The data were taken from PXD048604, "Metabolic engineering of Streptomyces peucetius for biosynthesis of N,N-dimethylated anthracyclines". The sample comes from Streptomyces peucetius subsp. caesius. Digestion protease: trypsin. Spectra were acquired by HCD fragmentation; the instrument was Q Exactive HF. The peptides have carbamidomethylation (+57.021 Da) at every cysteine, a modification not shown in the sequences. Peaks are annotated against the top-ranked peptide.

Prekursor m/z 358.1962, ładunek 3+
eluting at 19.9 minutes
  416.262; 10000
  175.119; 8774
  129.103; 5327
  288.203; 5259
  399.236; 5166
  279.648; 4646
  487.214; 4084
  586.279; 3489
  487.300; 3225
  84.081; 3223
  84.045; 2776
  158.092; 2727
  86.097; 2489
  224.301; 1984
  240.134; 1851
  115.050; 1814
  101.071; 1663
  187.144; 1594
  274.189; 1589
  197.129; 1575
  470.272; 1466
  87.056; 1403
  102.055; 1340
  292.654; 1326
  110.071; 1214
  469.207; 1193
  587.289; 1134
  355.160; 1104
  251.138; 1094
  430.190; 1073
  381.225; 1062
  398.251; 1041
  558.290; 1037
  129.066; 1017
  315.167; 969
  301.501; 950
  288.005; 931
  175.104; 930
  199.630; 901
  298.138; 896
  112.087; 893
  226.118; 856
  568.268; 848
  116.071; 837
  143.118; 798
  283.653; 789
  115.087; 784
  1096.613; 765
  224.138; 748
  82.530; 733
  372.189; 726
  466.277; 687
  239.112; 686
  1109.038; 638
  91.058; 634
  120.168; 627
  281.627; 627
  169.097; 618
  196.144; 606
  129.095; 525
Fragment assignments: 175.119 [y1], 288.203 [y2], 416.262 [y3], 487.300 [y4], 115.050 [b2], 372.189 [b4], 487.214 [b5], 586.279 [b6], 158.092 [y1-17], 398.251 [y3-18], 399.236 [y3-17], 470.272 [y4-17], 355.160 [b4-17], 469.207 [b5-18], 568.268 [b6-18], 87.056 [a2], 558.290 [a6], 315.167 [GEK internal], 84.045 [imm E-18], 84.081 [imm K-17], 86.097 [imm L/I], 101.071 [imm Q], 102.055 [imm E], 112.087 [imm R-17]
Sequence: GGEKDVAQIR
Assignment confidence: 0.98
Monoisotopic mass: 1071.5673 Da | Precursor error: -0.5 ppm | Backbone bonds with an ion: 7 of 9 | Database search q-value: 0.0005 | Protein: Large ribosomal subunit protein bL9 (rplI, A0ABY6IBA9) | Position in protein: 42-51 | Protein's organism: Streptomyces peucetius | Order not fixed by the main ion series: E3-K4